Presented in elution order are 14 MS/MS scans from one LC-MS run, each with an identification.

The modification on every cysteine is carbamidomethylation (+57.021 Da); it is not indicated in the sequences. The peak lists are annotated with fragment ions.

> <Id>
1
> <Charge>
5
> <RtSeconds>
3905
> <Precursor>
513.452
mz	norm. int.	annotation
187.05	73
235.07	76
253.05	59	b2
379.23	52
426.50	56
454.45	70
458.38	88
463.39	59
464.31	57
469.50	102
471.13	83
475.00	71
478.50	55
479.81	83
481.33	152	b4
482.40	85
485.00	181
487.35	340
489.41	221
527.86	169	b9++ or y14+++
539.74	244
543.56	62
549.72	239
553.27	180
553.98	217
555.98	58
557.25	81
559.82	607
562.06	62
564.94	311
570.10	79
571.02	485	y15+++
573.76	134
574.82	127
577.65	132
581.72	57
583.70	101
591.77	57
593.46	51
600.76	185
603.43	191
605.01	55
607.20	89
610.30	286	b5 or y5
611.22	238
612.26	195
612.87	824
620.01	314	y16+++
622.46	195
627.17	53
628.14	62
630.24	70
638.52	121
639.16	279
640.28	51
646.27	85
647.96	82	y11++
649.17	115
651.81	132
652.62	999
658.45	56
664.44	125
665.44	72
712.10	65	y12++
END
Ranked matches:
1) DHDLEPFEASKEAAHEFKLRHG - 99%

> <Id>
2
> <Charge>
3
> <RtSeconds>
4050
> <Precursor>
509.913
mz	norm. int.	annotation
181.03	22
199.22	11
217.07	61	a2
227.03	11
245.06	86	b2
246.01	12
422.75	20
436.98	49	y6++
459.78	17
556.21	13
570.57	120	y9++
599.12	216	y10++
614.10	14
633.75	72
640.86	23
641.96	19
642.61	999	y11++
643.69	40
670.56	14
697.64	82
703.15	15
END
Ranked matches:
1) DESGPGIVYRKCF - 90%

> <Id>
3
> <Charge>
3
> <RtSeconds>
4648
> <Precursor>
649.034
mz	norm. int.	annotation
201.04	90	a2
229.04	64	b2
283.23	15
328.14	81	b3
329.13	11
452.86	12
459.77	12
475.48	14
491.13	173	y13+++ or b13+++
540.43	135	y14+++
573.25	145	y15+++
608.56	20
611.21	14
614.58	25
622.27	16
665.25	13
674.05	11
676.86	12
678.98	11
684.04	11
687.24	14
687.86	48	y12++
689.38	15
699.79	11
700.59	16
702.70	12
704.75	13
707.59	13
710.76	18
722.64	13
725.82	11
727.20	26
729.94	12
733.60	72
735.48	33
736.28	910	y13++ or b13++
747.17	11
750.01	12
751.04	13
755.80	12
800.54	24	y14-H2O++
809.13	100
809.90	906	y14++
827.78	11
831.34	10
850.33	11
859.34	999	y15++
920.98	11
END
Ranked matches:
1) DIVFPTEIIGKRTRQAT - 90%

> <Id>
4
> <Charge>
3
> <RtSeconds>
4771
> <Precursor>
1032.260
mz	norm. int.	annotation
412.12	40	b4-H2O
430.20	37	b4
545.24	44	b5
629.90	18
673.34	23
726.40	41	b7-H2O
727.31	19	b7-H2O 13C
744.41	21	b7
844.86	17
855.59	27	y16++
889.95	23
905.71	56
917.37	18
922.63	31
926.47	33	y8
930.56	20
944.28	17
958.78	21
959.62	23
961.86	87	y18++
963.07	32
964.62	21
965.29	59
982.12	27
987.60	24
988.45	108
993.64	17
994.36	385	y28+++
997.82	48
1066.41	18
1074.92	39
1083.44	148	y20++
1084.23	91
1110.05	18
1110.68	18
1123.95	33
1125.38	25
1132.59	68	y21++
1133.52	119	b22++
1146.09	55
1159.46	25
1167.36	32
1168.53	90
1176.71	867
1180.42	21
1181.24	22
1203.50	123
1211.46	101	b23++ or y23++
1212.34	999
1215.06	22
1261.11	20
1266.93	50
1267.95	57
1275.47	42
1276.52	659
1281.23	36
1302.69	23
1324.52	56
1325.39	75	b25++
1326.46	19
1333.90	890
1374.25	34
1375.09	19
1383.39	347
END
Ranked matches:
1) DSKVDKASVNEIVLVGGSTRIPRVQKLVS - 99%

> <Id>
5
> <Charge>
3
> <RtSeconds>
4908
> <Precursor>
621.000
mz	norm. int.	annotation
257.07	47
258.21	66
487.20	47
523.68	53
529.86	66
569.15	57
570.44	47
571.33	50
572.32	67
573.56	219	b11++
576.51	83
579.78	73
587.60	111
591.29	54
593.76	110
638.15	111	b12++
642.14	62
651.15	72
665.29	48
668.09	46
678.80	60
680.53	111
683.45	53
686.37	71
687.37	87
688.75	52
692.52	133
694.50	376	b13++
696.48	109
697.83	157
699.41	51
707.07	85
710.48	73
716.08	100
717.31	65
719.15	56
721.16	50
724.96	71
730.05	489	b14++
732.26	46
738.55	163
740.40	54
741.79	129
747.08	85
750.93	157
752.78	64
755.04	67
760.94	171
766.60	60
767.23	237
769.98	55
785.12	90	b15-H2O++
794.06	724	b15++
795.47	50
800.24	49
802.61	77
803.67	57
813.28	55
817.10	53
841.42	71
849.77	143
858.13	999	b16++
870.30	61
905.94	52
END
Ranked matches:
1) DVEHPAGKVLVELAQQQ - 99%

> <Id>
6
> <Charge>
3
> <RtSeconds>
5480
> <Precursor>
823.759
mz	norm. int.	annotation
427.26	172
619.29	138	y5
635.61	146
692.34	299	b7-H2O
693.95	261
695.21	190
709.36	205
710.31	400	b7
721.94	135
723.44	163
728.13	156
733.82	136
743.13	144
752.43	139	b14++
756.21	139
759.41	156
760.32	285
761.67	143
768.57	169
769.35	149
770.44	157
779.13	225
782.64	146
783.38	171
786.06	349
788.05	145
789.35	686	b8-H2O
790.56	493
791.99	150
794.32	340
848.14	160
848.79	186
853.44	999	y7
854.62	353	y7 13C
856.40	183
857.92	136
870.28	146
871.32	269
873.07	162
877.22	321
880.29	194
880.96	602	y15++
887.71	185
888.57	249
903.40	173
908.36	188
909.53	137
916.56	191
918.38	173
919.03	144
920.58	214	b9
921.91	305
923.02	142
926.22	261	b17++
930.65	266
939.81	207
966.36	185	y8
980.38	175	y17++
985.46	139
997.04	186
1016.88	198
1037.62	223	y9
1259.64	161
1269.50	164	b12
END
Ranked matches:
1) DGVTHTVPIYEGYALPHAIM(+15.99)RL - 90%

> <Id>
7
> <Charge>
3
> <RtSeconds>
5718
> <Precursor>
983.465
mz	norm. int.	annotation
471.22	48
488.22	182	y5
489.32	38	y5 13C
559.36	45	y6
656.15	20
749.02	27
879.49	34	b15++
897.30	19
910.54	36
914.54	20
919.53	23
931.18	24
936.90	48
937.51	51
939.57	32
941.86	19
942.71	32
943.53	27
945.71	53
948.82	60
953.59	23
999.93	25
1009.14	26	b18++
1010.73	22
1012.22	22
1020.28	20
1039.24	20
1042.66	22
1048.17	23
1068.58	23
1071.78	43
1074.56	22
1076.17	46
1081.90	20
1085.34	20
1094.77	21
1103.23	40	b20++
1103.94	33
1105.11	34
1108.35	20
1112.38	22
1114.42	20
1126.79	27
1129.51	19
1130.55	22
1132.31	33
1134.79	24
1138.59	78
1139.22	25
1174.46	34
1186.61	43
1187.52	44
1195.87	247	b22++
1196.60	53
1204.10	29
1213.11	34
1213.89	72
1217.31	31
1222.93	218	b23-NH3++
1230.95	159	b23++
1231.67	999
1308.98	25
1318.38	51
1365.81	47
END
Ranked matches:
1) DAKPSSIDQLRVWNFDGSSTGQAPGNNS - 90%

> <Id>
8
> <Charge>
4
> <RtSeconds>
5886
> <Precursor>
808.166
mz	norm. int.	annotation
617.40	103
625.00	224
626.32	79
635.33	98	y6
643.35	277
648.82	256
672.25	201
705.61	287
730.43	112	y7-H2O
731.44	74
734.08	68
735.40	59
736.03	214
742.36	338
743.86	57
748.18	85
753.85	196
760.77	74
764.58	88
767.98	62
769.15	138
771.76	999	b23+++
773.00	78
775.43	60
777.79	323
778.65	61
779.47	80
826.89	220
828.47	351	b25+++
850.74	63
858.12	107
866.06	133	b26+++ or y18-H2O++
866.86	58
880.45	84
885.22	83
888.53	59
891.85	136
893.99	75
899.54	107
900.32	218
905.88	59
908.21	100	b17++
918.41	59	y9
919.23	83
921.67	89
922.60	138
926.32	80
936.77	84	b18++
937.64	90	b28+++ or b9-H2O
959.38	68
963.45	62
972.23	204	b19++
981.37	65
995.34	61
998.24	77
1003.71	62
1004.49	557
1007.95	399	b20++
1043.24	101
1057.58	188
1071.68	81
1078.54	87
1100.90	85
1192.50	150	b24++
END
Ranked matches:
1) DGRALNKSINPDEAVAYGAAVQAAVLTNKADS - 90%

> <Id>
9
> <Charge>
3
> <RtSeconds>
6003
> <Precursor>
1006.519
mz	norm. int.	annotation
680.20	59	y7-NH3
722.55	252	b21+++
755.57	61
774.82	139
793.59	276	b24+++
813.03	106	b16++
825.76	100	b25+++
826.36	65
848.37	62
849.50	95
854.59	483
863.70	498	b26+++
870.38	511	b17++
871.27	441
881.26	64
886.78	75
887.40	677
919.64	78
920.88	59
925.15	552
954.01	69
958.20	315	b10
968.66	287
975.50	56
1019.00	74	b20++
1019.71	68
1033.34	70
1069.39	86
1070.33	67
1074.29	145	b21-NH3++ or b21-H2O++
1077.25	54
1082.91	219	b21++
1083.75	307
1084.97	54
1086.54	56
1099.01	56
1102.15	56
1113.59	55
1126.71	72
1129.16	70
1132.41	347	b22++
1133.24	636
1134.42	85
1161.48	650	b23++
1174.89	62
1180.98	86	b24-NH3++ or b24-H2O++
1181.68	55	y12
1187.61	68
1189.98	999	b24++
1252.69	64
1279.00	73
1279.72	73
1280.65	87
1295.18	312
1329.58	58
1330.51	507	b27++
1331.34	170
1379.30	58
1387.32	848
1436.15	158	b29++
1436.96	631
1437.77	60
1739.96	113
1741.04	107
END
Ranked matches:
1) DGRFSGGSHGFLIGHVDPEAQVGGPIALVQ - 90%

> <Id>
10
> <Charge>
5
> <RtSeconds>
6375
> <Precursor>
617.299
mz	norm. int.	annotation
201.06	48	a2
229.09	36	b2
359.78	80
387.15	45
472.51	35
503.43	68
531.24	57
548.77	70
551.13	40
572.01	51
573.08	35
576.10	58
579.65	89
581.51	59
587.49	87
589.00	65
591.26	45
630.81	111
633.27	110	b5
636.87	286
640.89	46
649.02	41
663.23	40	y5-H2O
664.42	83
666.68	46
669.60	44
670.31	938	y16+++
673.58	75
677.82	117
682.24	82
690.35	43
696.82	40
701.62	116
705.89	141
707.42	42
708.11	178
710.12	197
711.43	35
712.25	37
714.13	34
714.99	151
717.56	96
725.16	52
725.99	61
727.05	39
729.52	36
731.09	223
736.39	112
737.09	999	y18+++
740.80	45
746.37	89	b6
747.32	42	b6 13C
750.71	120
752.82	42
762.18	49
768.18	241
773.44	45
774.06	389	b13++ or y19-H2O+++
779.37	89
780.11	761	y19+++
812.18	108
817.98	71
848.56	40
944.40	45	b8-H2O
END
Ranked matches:
1) DLEM(+15.99)QIESLTEELAYLKKNHEEEM(+15.99)K - 90%

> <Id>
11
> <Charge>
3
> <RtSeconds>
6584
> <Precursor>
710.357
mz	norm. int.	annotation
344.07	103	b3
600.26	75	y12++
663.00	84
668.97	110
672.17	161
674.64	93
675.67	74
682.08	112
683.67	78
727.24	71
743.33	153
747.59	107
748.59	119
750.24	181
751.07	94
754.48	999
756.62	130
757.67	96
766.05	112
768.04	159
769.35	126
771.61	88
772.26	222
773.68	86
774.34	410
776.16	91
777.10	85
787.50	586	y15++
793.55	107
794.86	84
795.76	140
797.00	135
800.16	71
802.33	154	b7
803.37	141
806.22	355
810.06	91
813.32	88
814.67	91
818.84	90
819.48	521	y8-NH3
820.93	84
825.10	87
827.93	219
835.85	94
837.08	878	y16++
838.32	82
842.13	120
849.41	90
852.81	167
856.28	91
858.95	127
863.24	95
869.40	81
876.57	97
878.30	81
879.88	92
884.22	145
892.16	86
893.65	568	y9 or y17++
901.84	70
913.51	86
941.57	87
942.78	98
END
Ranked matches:
1) DDIIVDMEFGTGAVKITPAH - 90%

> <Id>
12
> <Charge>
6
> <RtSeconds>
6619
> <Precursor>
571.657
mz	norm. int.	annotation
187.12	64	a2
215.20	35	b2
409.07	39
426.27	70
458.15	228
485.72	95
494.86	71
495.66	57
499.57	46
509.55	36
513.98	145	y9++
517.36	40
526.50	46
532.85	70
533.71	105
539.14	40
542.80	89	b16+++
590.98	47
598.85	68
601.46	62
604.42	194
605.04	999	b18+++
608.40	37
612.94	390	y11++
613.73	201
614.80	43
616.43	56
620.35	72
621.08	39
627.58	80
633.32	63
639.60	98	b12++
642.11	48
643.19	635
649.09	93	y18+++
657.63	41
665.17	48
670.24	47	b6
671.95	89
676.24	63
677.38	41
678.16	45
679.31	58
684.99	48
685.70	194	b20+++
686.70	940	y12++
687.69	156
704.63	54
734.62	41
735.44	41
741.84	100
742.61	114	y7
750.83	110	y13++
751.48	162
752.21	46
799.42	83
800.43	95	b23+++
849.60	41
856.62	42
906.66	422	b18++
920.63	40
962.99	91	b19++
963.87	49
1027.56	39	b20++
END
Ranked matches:
1) DVDLRAVAKATHGFSGADLEFVVQRAVKLAIK - 90%

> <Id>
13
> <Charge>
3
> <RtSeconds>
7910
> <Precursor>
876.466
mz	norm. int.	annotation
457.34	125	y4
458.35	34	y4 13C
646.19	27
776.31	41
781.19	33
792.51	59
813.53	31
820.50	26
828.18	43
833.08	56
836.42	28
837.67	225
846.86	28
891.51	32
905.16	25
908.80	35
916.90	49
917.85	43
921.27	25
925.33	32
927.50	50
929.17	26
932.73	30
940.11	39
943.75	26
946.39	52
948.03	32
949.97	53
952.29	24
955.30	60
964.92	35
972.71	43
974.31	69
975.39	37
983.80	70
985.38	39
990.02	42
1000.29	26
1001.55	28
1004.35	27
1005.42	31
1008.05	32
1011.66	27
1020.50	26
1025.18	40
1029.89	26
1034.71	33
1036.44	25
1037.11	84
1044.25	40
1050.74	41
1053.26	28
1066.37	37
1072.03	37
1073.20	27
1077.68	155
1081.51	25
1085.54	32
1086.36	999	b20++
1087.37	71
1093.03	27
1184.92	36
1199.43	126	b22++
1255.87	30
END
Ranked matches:
1) DMANLNVLPPTAVTRVSEYVPEIV - 90%

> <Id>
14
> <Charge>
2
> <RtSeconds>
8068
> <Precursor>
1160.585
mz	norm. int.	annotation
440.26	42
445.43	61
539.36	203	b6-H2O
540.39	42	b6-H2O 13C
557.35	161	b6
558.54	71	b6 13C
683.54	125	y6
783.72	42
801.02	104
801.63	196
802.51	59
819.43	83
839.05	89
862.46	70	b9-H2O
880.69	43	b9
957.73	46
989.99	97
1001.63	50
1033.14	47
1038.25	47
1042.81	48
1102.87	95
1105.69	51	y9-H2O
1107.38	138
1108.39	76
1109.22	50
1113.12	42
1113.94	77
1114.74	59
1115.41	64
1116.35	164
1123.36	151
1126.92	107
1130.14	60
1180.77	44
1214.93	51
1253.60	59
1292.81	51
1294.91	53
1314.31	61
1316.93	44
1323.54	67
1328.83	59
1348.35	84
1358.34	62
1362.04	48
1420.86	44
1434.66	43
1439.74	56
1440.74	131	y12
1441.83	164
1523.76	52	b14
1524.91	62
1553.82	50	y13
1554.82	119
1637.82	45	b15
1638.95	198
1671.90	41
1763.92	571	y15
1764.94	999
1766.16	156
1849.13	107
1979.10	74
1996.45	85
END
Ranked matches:
1) DAGVTIPIILM(+15.99)GYYNPIFSYG - 90%

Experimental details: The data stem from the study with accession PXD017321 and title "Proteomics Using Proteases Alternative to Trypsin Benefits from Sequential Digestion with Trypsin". Source species: Schizosaccharomyces pombe OY26. Conditions of this sample: strain: oy26; material: whole cell lysate; extract: in-gel digest with AspN. Proteins were proteolysed with Asp-N. Mass spectrometer: LTQ Orbitrap Elite. Fragmentation method: CID. Expect fragment mass errors of up to 0.5 m/z.